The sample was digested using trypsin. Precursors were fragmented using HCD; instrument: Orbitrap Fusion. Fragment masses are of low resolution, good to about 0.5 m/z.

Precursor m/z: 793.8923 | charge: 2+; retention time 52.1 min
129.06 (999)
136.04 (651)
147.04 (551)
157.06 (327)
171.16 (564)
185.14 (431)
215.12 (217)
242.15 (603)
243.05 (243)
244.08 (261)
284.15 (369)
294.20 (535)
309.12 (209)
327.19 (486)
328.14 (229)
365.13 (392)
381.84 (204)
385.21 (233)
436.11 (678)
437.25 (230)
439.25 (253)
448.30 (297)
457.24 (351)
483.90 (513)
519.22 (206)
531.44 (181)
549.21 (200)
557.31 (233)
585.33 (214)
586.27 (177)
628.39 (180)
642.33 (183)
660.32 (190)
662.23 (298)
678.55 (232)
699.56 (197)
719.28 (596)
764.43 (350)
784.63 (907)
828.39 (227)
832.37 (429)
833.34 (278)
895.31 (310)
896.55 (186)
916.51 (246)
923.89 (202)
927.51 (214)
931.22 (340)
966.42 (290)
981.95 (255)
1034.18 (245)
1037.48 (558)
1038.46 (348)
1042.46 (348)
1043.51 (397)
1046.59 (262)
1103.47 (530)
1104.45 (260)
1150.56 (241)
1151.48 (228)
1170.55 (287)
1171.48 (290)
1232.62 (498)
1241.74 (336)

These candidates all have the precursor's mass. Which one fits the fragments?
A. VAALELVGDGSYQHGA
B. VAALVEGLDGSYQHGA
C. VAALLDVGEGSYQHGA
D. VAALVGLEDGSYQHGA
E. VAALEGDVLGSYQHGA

Answer: E

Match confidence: firm
Marked peaks:
m/z 129.06: y2-H2O
m/z 136.04: Y immonium
m/z 147.04: y2
m/z 171.16: b2
m/z 242.15: b3
m/z 284.15: y3
m/z 327.19: a4
m/z 557.31: y5-H2O
m/z 628.39: a7
m/z 662.23: y6
m/z 719.28: y7
m/z 784.63: precursor-H2O++
m/z 832.37: y8
m/z 833.34: y8 iso1
m/z 1046.59: y10
m/z 1103.47: y11
m/z 1104.45: y11 iso1
m/z 1232.62: y12